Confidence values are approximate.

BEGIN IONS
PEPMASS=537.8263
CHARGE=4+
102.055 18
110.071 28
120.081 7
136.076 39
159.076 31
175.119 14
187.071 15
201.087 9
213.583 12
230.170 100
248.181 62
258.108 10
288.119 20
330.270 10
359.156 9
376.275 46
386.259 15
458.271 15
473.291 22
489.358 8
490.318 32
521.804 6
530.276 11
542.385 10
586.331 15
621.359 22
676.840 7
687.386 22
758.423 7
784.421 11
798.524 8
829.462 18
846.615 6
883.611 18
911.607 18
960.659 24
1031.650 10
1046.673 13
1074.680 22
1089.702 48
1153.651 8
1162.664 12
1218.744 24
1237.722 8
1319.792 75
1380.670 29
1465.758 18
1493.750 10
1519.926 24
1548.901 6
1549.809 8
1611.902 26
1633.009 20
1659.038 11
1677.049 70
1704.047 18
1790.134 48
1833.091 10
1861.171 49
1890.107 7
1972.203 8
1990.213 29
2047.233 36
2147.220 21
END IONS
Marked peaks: 376.28 [y1+], 489.36 [y2+], 846.62 [y3+], 960.66 [y4+], 1089.70 [y5+], 1218.74 [y6+], 1319.79 [y7+], 1677.05 [y8+], 1790.13 [y9+], 1861.17 [y10+], 1990.21 [y11+], 2047.23 [y12+], 159.08 [b2+], 288.12 [b3+], 359.16 [b4+], 1659.04 [y8-H2O+], 1972.20 [y11-H2O+], 258.11 [internal-GEA], 542.39 [internal-ALK[+229.1629]], 102.06 [imm. E], 230.17 [tag ion]
First choice: TGEALK[+229.1629]TEENK[+229.1629]IK[+229.1629]
P(correct): 0.99
Chemical formula: C86[13C]12H169N20[15N]3O29
Calculated mass: 2147.2770 Da
Precursor mass error: -0.4 ppm
Intensity explained: 49%
Bonds covered: 12 of 12
From protein: Apoptosis inhibitor 5 (API5, Q9BZZ5)
Protein positions: 399-411
Protein's organism: Homo sapiens
Neutral mass: 2147.276 Da

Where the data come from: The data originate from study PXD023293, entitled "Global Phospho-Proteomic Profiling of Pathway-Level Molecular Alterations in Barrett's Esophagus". Source species: Homo sapiens. Recorded for this sample: material: esophageal biopsy; multiplexed: Barrett's esophagus, paired adjacent normal and non-Barrett's control biopsies. Proteolytic enzyme: trypsin. Tandem mass spectra were obtained on Q Exactive HF-X. Multiply charged fragments may be listed at their singly charged m/z, since the data were charge-deconvoluted.